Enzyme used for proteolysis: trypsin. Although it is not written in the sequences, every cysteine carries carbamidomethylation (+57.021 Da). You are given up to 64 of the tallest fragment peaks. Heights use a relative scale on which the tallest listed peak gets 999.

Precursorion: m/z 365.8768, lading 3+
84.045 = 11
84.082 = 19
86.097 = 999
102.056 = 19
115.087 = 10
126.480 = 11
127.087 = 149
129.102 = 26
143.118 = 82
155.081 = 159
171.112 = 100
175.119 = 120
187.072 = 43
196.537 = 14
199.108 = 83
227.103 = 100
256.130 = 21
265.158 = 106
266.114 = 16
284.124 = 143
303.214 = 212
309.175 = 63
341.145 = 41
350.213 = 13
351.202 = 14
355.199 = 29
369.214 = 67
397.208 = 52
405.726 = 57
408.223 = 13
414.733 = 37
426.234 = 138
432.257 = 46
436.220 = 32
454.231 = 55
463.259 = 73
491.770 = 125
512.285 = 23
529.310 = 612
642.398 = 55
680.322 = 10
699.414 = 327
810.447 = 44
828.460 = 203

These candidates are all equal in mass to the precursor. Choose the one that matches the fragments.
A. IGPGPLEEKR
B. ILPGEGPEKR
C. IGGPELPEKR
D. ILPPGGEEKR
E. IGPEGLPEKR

The peptide is IGPEGLPEKR (E). Count of matched b and y ions: 8 for A, 6 for B, 10 for C, 4 for D and 15 for E.

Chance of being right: 99%
Ion assignments:
immonium E-H2O: 84.045
immonium K-NH3: 84.082
immonium L/I: 86.097
immonium E: 102.056
int GP-CO: 127.087
a2+: 143.118
int GP: 155.081
b2+: 171.112
y1+: 175.119
int EG: 187.072
int PE-CO: 199.108
int PE: 227.103
y4++: 265.158
int GPE-H2O: 266.114
int GPE: 284.124
y2+: 303.214
y8+++: 309.175
int GPEG: 341.145
y6++: 350.213
int PEK: 355.199
a4+: 369.214
b4+: 397.208
y7-H2O++: 405.726
y7++: 414.733
a5+: 426.234
y3+: 432.257
b5-H2O+: 436.220
b5+: 454.231
y8++: 463.259
y9++: 491.770
y4-NH3+: 512.285
y4+: 529.310
y5+: 642.398
y6+: 699.414
y7-H2O+: 810.447
y7+: 828.460